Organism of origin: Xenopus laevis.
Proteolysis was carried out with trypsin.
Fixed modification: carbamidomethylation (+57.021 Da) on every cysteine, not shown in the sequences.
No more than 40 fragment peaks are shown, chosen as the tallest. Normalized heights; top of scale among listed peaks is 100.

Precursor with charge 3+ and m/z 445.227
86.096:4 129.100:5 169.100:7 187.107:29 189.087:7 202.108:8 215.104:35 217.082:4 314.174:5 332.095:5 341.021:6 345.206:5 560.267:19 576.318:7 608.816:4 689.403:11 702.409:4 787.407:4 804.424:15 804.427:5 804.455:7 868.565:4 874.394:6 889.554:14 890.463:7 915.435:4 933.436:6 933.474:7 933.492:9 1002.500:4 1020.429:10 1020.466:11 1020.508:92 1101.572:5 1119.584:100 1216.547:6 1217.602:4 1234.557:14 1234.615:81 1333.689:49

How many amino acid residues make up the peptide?
12 residues in total.

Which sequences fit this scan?
- VDVSEDLSRGEK [0.99]

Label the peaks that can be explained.
1119.584  y10+
1020.508  y9+
1234.615  y11+
1333.689  p+
215.104  b2+
187.107  a2+
804.424  y7+
689.403  y6+
933.474  y8+
576.318  y5+
189.087  int SE-CO
345.206  y6++
1101.572  y10-H2O+
314.174  b3+
217.082  int SE
86.096  L/I immonium
787.407  y7-NH3+
1002.500  y9-H2O+

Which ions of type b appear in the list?
b2 and b3.

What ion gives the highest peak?
m/z 1119.584 is due to y10+, that is, the last 10 residues (VSEDLSRGEK), charge 1+.

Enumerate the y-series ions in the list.
y5, y6, y7, y8, y9, y10 and y11.

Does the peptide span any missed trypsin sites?
1 missed, following R9.